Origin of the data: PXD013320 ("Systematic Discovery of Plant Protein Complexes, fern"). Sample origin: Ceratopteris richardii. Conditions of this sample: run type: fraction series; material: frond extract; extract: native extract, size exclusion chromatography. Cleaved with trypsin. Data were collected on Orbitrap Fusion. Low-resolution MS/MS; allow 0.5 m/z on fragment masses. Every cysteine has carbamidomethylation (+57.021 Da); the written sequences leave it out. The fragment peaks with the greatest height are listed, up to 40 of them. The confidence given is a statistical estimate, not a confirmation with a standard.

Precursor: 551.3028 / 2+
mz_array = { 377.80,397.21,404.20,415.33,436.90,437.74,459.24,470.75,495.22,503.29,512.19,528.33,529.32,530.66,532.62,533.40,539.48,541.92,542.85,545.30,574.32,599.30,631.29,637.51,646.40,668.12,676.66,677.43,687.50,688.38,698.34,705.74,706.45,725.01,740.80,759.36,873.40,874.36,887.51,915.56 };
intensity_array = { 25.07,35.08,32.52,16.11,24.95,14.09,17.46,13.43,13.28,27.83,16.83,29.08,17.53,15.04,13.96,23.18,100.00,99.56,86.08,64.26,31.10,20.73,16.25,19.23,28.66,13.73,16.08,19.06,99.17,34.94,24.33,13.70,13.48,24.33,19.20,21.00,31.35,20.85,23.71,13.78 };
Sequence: DISVIAVCPK (secure, 99%)
Formula: C48H84N12O15S | Theoretical neutral mass: 1100.5900 Da | Explained intensity: 34% | Stretches of unproven order: D1-I2, S3-V4, C8-K10
Annotated peaks:
mz,ion
404.20,y3
503.29,y4
574.32,y5
687.50,y6
873.40,y8
415.33,b4
528.33,b5
599.30,b6
698.34,b7
397.21,b4-H2O
688.38,y6+i
874.36,y8+i